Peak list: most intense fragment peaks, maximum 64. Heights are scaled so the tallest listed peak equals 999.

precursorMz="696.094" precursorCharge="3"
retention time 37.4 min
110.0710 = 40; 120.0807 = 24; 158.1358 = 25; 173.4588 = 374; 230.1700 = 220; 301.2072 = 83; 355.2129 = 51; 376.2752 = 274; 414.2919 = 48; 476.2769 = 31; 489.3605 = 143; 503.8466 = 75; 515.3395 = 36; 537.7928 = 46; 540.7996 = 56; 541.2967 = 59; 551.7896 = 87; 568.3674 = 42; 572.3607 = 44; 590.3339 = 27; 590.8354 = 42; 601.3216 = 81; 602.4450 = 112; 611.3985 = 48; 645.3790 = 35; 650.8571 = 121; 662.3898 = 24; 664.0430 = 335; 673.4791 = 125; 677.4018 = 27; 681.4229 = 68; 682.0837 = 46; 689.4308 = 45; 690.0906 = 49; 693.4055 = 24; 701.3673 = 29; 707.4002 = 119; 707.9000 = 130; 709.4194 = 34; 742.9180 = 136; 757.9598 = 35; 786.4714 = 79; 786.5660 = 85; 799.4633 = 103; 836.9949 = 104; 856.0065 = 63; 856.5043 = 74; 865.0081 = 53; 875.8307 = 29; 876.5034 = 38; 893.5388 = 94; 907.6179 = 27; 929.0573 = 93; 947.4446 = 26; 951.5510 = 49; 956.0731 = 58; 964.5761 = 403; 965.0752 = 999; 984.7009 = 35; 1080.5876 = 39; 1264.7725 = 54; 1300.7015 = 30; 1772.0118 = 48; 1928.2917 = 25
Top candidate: not identified
Neutral mass: 2085.260 Da

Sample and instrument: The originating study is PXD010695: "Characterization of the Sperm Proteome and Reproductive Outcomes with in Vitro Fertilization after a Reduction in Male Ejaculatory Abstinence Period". The sample was prepared from Homo sapiens. The protein sample was treated with trypsin for digestion. Instrument: Orbitrap Fusion, HCD.